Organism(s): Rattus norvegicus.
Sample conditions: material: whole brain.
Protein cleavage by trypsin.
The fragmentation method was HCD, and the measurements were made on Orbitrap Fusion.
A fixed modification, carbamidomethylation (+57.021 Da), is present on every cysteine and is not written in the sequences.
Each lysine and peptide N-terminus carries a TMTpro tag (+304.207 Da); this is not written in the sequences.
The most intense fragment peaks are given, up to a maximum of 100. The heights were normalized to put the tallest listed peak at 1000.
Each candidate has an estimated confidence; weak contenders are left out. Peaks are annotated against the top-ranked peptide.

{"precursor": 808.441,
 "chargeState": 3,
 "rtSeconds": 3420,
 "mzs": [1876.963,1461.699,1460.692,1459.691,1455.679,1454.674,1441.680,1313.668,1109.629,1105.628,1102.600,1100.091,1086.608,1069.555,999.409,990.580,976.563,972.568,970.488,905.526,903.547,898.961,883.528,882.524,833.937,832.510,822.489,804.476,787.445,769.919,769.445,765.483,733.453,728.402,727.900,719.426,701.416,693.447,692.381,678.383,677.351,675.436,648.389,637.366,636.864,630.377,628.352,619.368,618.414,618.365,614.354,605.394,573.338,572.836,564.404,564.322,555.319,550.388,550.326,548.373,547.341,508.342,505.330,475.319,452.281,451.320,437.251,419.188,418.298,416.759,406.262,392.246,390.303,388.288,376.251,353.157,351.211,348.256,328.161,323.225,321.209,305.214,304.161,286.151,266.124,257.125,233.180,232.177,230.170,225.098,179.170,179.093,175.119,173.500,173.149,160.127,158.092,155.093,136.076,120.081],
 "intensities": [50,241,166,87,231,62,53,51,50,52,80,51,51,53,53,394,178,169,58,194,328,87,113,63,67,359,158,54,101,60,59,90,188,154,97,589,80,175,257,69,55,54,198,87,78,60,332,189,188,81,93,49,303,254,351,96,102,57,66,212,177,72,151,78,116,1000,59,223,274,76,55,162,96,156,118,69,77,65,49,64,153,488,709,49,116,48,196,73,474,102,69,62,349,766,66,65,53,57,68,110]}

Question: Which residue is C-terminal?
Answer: K = lysine.

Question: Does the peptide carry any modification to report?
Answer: Yes, this peptide has oxidation on M12.

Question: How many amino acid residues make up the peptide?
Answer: Its length is 16 residues.

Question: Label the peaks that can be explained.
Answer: 451.320: y1 | 719.426: b4 | 305.214: tag ion | 990.580: b7 | 832.510: b5 | 564.404: y2 | 628.352: b9^2 | 903.547: b6 | 418.298: b1 | 692.381: b10^2 | 648.389: b3 | 905.526: y5-CH4SO | 976.563: y6-CH4SO | 547.341: b2 | 693.447: y3 | 972.568: b7-H2O | 822.489: y4 | 728.402: b11^2 M+1 | 555.319: b8-H2O^2 | 727.900: b11^2 | 390.303: a1 | 564.322: b8^2 | 701.416: b4-H2O | 353.157: int(SHQ) | 630.377: b3-H2O | 675.436: y3-H2O | 804.476: y4-H2O | 1876.963: y14 | 1109.629: b8-H2O | 328.161: int(QQA)

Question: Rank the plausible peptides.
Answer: LETAIASHQQAM[Oxidation]EELK - 0.99

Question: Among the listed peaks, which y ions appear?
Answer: y1, y2, y3, y4 and y14.

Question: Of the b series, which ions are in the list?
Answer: b1, b2, b3, b4, b5, b6, b7, b8, b9, b10 and b11.

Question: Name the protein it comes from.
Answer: CAP-Gly domain-containing linker protein 1 (Clip1, Q9JK25), residues 615 to 630; it is shared, with other genes numbering 1.

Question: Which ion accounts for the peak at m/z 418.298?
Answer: You are looking at b1 at m/z 418.298, which corresponds to the first residue (L), charge 1+.